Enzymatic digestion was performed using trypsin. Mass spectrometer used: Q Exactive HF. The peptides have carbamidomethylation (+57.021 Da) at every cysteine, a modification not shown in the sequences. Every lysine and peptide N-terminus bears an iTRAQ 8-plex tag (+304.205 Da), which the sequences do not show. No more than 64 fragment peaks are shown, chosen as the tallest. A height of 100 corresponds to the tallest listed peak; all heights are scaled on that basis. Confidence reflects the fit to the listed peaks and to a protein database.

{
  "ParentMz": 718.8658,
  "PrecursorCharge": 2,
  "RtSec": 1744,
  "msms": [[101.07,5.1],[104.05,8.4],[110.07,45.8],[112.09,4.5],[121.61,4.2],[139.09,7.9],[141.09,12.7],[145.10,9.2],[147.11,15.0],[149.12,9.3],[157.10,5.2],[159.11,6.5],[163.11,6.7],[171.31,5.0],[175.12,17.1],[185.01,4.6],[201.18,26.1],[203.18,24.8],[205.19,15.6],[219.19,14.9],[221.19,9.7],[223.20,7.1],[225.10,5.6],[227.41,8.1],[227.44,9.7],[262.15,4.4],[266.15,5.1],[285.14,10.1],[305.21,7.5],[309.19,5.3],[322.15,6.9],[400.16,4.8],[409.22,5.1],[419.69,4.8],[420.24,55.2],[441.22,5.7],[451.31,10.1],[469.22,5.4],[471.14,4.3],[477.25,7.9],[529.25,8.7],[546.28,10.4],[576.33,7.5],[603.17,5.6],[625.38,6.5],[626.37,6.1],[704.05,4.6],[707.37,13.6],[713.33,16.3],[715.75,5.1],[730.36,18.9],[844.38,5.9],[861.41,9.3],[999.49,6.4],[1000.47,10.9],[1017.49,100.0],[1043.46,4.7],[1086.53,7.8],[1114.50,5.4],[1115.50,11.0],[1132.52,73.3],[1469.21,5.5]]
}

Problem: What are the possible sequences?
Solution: N[Deamidated]GVMPSHFSR
Confidence: 99%
Next best: none

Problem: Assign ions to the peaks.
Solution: y9 1017.49 | b1 420.24 | immonium H 110.07 | y6 730.36 | y1 175.12 | y6-17 713.33 | b4 707.37 | y9-17 1000.47 | y4 546.28 | internal-HF 285.14 | y7 861.41 | y4-17 529.25 | immonium M 104.05 | b2 477.25 | b3 576.33 | internal-PSH 322.15 | y9-18 999.49 | y7-17 844.38 | internal-PSHF 469.22 | internal-GV 157.10 | y3 409.22 | immonium R-17 112.09 | y2 262.15

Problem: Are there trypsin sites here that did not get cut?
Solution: The peptide contains none.

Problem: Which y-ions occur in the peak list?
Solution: y1, y2, y3, y4, y6, y7 and y9.

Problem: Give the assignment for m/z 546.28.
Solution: It is y4 at m/z 546.28: the last 4 residues (HFSR), charge 1+.